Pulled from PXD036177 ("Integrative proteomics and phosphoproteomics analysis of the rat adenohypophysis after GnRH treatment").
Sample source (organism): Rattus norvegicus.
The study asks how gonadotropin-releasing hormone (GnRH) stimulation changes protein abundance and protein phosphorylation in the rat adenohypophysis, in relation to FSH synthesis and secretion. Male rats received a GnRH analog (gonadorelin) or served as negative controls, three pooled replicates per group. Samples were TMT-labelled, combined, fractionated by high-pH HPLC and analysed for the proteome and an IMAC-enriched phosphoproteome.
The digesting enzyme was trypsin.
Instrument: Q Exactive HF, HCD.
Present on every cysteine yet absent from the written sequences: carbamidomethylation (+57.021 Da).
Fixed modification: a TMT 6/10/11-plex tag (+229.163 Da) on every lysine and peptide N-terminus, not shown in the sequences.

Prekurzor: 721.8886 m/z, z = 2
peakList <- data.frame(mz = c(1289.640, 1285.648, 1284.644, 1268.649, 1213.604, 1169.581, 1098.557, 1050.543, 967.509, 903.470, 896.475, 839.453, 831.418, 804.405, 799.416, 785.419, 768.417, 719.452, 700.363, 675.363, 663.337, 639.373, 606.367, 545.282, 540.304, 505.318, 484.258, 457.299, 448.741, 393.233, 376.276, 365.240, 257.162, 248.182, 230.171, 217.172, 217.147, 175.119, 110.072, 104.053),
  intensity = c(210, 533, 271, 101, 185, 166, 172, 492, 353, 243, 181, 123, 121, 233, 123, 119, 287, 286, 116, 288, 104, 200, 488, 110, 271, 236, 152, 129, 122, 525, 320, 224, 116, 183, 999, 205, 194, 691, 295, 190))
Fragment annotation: 175.119 -> y1 +R, 675.363 -> y7, 804.405 -> y8 +E, 903.470 -> y9 +V, 1050.543 -> y10 +F, 393.233 -> b1 +Y, 540.304 -> b2 +F, 639.373 -> b3 +V, 768.417 -> b4 +E, 839.453 -> b5 +A, 896.475 -> b6 +G, 967.509 -> b7 +A, 1098.557 -> b8 +M, 1169.581 -> b9 +A, 1268.649 -> b10 +V, 257.162 -> y2-NH3, 365.240 -> a1, 104.053 -> immonium M, 230.171 -> tag ion
Best match: YFVEAGAMAVR
Estimated confidence: near certain
Modifications: only the fixed ones | Molecular formula: C63[13C]4H104N15[15N]O17S | Precursor mass error: +2.5 ppm | Intensity explained: 57% | Observed mass: 1441.763 Da